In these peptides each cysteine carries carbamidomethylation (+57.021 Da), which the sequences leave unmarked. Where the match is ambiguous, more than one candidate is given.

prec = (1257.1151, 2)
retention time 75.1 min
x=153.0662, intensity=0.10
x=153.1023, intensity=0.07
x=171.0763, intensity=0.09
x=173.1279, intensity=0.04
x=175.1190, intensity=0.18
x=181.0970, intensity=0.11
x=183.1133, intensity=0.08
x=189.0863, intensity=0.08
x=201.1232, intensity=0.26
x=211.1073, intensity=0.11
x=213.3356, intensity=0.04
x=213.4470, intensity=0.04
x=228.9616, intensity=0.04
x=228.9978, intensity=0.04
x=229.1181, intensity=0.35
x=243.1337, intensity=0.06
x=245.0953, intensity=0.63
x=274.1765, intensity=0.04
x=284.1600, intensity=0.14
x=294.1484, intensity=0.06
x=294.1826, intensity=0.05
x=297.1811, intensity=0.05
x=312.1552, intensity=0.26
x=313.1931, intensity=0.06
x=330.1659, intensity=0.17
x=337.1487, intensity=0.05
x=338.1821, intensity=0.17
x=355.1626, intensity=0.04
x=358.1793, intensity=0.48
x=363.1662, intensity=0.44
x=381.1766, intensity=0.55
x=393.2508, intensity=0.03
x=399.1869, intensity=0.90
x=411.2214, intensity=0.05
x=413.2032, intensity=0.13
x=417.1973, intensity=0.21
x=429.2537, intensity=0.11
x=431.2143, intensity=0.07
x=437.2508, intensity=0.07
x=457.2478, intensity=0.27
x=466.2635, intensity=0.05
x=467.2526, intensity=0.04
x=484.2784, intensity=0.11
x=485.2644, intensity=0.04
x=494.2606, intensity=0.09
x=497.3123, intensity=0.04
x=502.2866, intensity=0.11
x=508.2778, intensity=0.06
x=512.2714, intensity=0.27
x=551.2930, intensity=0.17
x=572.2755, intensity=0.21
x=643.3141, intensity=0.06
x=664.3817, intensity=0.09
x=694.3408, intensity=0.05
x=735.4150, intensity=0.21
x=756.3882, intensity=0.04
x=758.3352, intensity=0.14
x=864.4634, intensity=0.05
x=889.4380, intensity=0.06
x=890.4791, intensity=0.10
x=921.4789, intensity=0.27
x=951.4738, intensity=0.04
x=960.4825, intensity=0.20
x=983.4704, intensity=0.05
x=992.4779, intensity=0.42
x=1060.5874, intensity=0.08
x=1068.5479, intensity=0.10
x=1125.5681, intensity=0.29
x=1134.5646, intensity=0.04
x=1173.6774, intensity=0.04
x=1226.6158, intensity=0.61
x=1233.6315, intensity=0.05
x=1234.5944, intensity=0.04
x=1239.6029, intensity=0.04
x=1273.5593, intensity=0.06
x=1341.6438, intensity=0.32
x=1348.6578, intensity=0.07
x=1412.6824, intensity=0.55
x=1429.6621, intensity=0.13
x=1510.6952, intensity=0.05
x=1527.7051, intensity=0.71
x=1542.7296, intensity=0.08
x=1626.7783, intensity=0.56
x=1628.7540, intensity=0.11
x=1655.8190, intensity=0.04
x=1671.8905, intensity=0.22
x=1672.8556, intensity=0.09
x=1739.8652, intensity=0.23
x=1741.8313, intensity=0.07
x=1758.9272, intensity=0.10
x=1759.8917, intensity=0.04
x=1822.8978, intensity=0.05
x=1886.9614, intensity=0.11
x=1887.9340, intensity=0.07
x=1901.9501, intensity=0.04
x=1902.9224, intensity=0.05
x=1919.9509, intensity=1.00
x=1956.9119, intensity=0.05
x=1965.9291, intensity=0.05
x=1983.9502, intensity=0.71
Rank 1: EVTSIPM(+15.99)IVDADTGFGEAINVYR (firm, 99%)
Modifications: oxidation on M7; Formula: C110H173N27O38S; Mass error: +0.0 ppm; Order taken from the database: E1-V2, P6-M7
Identified fragments: 171.08 (int(TS-H2O)) | 175.12 (y_1) | 189.09 (int(TS)) | 201.12 (a_2) | 211.11 (b_2-H2O) | 229.12 (b_2) | 245.10 (int(PM(+15.99))) | 312.16 (b_3-H2O) | 330.17 (b_3) | 338.18 (y_2) | 358.18 (int(IPM(+15.99))) | 363.17 (int(TGFG)) | 399.19 (b_4-H2O) | 417.20 (b_4) | 437.25 (y_3) | 457.25 (int(PM(+15.99)IV)) | 512.27 (b_5-H2O) | 551.29 (y_4) | 572.28 (int(PM(+15.99)IVD)) | 643.31 (int(PM(+15.99)IVDA)) | 664.38 (y_5) | 735.42 (y_6) | 864.46 (y_7) | 921.48 (y_8) | 960.48 (y_18-CH4SO(2+)) | 983.47 (y_18-H2O(2+)) | 992.48 (y_18(2+)) | 1068.55 (y_9) | 1125.57 (y_10) | 1226.62 (y_11) | 1341.64 (y_12) | 1412.68 (y_13) | 1527.71 (y_14) | 1626.78 (y_15) | 1739.87 (y_16) | 1822.90 (y_17-CH4SO) | 1919.95 (y_18-CH4SO) | 1965.93 (y_18-H2O) | 1983.95 (y_18)

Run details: Sample details: organism: Metallosphaera javensis and Candidatus Micrarchaeota ARM-1; material: whole cells; treatment: co-culture with symbiont ARM-1. The proteins were cleaved with trypsin. The spectra come from Orbitrap Exploris 480, and fragmentation was by HCD.